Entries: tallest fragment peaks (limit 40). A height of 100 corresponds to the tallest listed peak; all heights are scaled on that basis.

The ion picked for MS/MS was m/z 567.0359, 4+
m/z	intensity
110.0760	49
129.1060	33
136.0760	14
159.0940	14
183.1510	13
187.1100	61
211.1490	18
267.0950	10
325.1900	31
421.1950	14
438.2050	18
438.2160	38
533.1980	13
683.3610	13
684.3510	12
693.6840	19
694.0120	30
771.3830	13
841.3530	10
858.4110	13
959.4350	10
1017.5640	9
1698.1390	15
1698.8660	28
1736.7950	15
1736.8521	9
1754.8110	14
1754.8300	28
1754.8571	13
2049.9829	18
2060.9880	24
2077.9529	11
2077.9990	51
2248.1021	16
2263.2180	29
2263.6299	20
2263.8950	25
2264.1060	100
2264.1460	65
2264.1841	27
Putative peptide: KGDHVAYSWSEKAGTHPLNPA, probability 90%
PTMs: none
Formula: C101H149N29O31
Intensity explained: 31%
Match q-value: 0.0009
Protein match: Signaling lymphocytic activation molecule (SLAMF1, Q13291)
Protein's organism: Homo sapiens
Observed mass: 2264.114 Da
Order taken from the database: K1-G2, D3-H4, V5-Y7, W9-H16, P17-N19, P20-A21
Peaks accounted for: 187.1100 y2, 325.1900 PLN internal, 694.0120 y19^3+, 1754.8300 b16, 2060.9880 b19-H2O, 693.6840 b19^3+, 438.2050 b4, 1736.7950 b16-H2O, 421.1950 b4-NH3, 136.0760 Imm-Y, 159.0940 Imm-W, 858.4110 b8, 771.3830 b7

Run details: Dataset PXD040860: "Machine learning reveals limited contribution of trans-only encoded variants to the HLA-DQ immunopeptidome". Species sampled: Homo sapiens. Sample conditions: run type: fraction series; strain: IHW09100; material: HLA-homozygous B lymphoblastoid cells; medium: RPMI with 15% fetal bovine serum and sodium pyruvate; extract: HLA-DQ-bound peptides (SPVL3 antibody affinity eluate); fraction: RP-HPLC fraction 19. Measurement was carried out with no protease digestion. The experiment used TripleTOF 5600 as its mass spectrometer.